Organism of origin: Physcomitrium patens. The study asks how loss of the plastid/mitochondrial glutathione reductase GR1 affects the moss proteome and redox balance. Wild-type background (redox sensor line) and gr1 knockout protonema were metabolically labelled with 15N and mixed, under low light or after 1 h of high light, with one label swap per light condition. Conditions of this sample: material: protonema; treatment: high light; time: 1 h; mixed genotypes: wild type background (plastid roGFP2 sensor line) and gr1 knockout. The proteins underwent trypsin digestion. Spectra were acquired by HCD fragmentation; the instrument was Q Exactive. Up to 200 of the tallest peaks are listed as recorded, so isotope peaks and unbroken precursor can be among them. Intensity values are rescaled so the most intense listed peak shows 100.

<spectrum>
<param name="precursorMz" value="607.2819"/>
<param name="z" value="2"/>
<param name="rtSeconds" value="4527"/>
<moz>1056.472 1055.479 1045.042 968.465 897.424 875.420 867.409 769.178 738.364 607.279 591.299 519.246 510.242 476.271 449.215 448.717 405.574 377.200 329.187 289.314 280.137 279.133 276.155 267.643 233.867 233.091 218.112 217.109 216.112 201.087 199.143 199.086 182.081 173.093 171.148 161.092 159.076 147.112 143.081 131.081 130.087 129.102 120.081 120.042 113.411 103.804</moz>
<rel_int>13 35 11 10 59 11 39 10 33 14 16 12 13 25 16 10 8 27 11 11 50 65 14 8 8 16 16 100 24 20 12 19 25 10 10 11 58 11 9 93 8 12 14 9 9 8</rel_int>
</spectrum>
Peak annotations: Imm-F (120.081), y(1)-H2O (129.102), y(1)-NH3 (130.087), a(2) (131.081), y(1) (147.112), b(2) (159.076), y(2) (276.155), y(3) (377.200), y(4) (476.271), y(9)-H2O 2+ (519.246), y(5) (591.299), precursor 2+ (607.279), y(6) (738.364), y(7) (867.409), y(8) (968.465), y(9) (1055.479)
Candidate: SASTEFDVTEK
How sure: firm, 99%
Elemental formula: C51H80N12O22
Calculated mass: 1212.5510 Da
Error: -1.5 ppm
Intensity explained: 41%
Cleavages seen: 9 of 10
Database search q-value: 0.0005
Precursor neutral mass: 1212.549 Da